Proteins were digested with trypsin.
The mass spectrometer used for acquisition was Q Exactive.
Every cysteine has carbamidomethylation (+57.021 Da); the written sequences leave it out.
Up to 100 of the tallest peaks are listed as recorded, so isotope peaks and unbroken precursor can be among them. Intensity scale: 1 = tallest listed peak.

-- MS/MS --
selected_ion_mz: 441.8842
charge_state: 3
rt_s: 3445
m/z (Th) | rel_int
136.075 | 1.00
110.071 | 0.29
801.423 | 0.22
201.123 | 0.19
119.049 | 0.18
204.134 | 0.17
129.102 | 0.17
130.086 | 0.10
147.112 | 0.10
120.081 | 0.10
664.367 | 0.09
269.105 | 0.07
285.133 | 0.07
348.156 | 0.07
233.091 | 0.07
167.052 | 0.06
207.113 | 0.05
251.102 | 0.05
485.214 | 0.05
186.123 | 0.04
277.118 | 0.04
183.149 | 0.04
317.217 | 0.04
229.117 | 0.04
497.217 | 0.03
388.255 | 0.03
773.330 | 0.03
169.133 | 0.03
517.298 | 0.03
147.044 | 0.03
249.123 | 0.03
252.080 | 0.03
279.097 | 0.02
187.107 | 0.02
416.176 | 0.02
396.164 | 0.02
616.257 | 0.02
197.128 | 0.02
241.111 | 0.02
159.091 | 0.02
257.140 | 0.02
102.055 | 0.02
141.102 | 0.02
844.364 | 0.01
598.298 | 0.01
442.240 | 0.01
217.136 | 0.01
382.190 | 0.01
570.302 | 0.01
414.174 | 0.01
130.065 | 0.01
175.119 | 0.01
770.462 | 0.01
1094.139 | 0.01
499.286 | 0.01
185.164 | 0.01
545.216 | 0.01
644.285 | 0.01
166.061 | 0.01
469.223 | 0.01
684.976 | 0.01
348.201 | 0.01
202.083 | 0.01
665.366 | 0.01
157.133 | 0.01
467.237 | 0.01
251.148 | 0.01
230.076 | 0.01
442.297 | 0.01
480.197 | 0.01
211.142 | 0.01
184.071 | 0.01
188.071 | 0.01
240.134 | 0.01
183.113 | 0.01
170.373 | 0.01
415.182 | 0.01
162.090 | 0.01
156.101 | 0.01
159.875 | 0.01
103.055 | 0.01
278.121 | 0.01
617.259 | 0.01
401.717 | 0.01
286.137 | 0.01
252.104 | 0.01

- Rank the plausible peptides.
  YDIMHFEALGK
Confidence: 0.99
Other possibilities: none

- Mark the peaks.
  immonium E	102.06
immonium H	110.07
immonium F	120.08
y(1)-18	129.10
y(1)-17	130.09
immonium Y	136.08
y(1)	147.11
y(2)-18	186.12
y(2)-17	187.11
DI-28 internal	201.12
y(2)	204.13
DI internal	229.12
MH-28 internal	241.11
FE-28 internal	249.12
a(2)	251.10
a(2)+i	252.10
HF-28 internal	257.14
MH internal	269.11
FE internal	277.12
FE internal+i	278.12
b(2)	279.10
HF internal	285.13
HF internal+i	286.14
y(3)	317.22
FEA internal	348.16
IMH internal	382.19
y(4)	388.26
HFE-18 internal	396.16
HFE internal	414.17
MHF internal	416.18
HFEA internal	485.21
DIMH internal	497.22
y(5)-18	499.29
y(5)	517.30
MHFE internal	545.22
y(6)	664.37
y(6)+i	665.37
y(7)	801.42

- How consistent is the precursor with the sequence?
  Since the calculated m/z is 441.8849, the error works out to -1.6 ppm.

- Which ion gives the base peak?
  The peak at m/z 136.075 is immonium Y: the immonium ion of tyrosine.

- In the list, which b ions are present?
  b2.